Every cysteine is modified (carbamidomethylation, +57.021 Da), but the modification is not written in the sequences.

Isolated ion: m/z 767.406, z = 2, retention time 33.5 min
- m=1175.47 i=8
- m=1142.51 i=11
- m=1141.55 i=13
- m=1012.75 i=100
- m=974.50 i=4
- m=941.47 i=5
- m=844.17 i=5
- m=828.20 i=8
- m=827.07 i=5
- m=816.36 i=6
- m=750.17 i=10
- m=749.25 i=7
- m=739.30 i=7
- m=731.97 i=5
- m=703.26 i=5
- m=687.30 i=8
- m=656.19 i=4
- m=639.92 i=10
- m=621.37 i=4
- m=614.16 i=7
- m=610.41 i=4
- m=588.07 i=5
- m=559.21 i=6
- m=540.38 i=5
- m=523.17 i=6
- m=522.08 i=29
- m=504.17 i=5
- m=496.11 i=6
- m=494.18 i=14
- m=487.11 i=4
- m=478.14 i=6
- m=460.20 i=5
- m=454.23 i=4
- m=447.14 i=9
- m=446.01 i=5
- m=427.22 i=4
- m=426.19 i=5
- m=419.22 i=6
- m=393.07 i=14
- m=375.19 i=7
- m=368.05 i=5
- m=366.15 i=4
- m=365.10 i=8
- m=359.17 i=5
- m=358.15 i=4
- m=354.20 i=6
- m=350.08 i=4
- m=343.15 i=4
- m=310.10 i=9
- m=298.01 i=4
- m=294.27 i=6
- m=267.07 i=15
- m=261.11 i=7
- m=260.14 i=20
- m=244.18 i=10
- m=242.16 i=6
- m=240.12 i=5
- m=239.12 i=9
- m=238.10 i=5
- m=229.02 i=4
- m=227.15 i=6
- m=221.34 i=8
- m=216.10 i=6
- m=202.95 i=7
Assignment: GPTHEPVEQLASLR
Confidence: confident, 99%
Modifications: none | Protein match: Transketolase (tkt, P45694) | Position in protein: 470-483 | Observed mass: 1532.797 Da | Peptide ends: one end was not made by the enzyme | Stretches of unproven order: G1-T3, P6-V7, L10-R14
Assignments:
238.10 b3-H2O
358.15 y3-NH3
365.10 a4
393.07 b4
494.18 a5
504.17 b5-H2O
522.08 b5
523.17 b5 isotope
559.21 y5
639.92 y11^2
687.30 y6
816.36 y7
1012.75 y9
1141.55 y10

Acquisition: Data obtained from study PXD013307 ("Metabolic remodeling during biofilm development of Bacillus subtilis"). Species of origin: Bacillus subtilis subsp. subtilis NCIB 3610 = ATCC 6051 = DSM 10. Sample details: strain: NCIB 3610; material: pellicle biofilm cells; time: 28 h. Enzyme: trypsin. Which fragmentation method? HCD. Fragment masses are of low resolution, good to about 0.5 m/z.